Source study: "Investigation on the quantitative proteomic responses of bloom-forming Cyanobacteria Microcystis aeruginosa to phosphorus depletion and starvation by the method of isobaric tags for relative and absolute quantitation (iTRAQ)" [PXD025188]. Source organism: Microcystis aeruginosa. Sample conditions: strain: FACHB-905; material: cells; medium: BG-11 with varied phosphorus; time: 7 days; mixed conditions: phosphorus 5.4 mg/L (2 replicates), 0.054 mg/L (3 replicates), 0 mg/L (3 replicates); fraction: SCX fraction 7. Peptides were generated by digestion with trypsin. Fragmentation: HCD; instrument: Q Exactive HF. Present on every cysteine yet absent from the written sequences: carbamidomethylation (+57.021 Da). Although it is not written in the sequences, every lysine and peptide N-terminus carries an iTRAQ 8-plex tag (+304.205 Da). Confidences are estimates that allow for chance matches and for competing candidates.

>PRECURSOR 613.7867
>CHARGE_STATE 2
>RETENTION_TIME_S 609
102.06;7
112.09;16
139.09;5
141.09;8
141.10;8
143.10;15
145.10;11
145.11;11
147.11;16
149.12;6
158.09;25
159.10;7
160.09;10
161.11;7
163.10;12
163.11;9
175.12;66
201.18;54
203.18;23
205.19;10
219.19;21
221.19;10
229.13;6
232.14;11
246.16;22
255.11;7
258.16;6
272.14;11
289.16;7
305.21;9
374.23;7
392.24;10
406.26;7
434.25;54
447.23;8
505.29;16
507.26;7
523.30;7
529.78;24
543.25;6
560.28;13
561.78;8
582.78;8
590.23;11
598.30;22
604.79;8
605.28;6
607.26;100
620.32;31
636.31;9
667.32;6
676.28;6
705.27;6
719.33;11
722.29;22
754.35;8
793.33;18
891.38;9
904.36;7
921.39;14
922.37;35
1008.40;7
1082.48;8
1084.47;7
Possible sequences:
#1 EADCGTNR 99%
Modifications: only the fixed ones
Chemical formula: C40[13C]7H79N16[15N]O19S
Mass error: -6.2 ppm
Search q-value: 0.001
Species: Microcystis aeruginosa
Stretches of unproven order: G5-T6
Peak labels: {"y5+": 607.26, "y1+": 175.12, "b1+": 434.25, "b3+": 620.32, "y1-NH3+": 158.09, "y6+": 722.29, "y7+": 793.33, "imm(R-NH3)": 112.09, "b2+": 505.29, "y5-NH3+": 590.23, "y2-NH3+": 272.14, "y4+": 447.23, "prec-H2O++": 604.79, "y2+": 289.16, "imm(E)": 102.06, "a1+": 406.26, "y6-NH3+": 705.27, "prec-NH3++": 605.28}